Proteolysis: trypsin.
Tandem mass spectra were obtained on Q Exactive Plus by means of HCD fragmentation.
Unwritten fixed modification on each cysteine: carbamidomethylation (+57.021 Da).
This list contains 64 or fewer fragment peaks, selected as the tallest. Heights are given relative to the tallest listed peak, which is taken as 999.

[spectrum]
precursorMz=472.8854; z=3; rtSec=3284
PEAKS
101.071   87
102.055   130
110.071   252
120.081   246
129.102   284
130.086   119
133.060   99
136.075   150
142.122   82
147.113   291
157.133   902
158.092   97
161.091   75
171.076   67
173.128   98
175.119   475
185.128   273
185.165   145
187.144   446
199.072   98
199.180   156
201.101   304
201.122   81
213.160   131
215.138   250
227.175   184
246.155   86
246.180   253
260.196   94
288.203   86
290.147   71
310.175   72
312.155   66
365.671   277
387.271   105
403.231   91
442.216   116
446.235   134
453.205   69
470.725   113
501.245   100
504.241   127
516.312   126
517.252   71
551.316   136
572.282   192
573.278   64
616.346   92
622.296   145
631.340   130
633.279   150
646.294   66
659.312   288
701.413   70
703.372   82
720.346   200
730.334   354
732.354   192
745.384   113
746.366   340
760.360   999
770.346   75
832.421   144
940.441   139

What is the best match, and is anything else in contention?
M(+15.99)DTIGHDDEVIR
Match probability: 99%
Close rivals: none close

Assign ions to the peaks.
- 175.119: y1
- 288.203: y2
- 387.271: y3
- 516.312: y4
- 631.340: y5
- 746.366: y6
- 442.216: y7²⁺
- 940.441: y8
- 470.725: y8²⁺
- 158.092: y1-NH3
- 199.072: b2-CH4SO
- 102.055: Imm-E
- 110.071: Imm-H

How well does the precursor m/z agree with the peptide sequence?
Using the theoretical m/z of 472.8856, one obtains an error of -0.5 ppm.

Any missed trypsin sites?
None.

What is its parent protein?
Ubiquitin carboxyl-terminal hydrolase 9X (Usp9x, P70398), residues 1956 to 1967.